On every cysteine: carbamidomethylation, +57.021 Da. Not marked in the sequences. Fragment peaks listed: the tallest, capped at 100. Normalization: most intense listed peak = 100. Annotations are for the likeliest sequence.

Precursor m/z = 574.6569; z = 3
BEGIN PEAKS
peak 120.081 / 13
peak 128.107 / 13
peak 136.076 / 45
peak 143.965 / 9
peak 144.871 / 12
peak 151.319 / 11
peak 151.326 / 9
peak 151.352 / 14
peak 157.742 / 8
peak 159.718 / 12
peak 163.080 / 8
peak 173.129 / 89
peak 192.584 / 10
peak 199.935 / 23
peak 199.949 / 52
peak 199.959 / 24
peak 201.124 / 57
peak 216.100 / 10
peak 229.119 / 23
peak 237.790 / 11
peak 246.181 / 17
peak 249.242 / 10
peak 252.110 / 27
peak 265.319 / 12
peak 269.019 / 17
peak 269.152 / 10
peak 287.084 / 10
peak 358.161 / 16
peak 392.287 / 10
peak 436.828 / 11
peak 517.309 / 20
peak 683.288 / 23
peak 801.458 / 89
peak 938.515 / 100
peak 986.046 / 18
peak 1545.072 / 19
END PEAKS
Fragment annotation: 173.13 a(2); 201.12 b(2); 229.12 internal VE; 252.11 internal HN; 358.16 internal VEE; 517.31 y(5); 801.46 y(8); 938.52 y(9)
Best match: SIVEEIIHNAVSAALR (prob. 90%)
Modifications: none
Mass error: +1.0 ppm
Backbone bonds with an ion: 4 of 15
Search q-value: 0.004
Precursor neutral mass: 1720.949 Da
Order not shown by the fragments: S1-I2, V3-I7, N9-V11, S12-R16

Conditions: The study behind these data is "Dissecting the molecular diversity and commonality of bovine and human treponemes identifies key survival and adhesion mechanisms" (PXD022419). Conditions of this sample: organism: Treponema phagedenis; material: cell pellet. Peptides were generated by digestion with trypsin. What were the spectra measured on? Q Exactive.